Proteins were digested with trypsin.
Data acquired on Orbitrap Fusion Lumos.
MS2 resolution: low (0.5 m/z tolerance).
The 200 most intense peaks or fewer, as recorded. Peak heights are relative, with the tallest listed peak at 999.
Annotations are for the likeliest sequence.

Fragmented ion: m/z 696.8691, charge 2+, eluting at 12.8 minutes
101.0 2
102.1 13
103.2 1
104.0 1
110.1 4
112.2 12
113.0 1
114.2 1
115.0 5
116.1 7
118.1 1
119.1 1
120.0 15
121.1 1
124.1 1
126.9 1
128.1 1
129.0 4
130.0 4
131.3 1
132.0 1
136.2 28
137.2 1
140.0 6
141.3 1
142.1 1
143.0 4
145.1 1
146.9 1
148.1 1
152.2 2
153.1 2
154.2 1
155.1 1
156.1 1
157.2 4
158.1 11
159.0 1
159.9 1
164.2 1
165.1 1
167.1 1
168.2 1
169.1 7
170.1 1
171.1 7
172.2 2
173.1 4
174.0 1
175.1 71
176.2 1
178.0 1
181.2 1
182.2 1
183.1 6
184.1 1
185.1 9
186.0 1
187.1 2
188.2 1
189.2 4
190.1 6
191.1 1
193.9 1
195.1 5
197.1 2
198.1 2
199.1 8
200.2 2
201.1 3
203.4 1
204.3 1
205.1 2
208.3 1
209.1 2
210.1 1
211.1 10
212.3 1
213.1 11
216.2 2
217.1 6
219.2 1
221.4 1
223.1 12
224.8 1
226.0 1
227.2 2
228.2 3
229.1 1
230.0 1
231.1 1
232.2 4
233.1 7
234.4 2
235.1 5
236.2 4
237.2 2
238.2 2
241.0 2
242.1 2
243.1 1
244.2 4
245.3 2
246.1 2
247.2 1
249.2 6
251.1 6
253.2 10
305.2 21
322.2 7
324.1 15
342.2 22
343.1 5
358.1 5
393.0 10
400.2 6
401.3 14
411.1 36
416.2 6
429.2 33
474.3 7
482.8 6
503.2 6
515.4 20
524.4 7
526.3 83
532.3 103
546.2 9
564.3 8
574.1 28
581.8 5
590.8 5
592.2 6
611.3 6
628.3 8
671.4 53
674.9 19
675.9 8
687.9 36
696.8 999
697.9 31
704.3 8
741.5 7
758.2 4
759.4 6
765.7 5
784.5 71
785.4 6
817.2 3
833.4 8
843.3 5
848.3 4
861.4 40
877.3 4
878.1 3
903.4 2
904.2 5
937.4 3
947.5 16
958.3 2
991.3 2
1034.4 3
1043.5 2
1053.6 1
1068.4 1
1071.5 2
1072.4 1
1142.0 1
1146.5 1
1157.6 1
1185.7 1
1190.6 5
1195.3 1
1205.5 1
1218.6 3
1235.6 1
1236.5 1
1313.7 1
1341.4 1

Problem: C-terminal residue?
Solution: Arginine, written R.

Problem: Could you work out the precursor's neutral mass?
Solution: Subtract 1.00728 from the m/z and multiply the result by 2: 1391.724 Da.

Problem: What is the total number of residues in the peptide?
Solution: 11 residues.

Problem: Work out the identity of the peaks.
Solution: 175.1: y1+, 322.2: y2+, 532.3: y4+, 482.8: y7++, 526.3: y8++, 590.8: y9++, 112.2: b1+, 213.1: b2+, 342.2: b3+, 429.2: b4+, 592.2: b5+, 861.4: b7+, 1218.6: b10+, 157.2: y1-H2O+, 158.1: y1-NH3+, 305.2: y2-NH3+, 515.4: y4-NH3+, 671.4: y5-NH3+, 784.5: y6-NH3+, 947.5: y7-NH3+, 195.1: b2-H2O+, 324.1: b3-H2O+, 411.1: b4-H2O+, 574.1: b5-H2O+, 185.1: a2+, 564.3: a5+, 687.9: parent-H2O++, 120.0: Imm-F, 136.2: Imm-Y, 785.4: y6-NH3+ iso1

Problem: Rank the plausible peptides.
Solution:
1) [Gln->pyro-Glu]-QTESYLRPLFR (prob. 99%)

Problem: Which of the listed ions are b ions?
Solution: b1, b2, b3, b4, b5, b7 and b10.

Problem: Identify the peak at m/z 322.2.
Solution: m/z 322.2, ion y2+, the last 2 residues (FR), charge 1+.

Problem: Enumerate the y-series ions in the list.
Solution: y1, y2, y4, y7, y8 and y9.

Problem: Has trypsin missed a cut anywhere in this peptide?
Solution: Count: 0.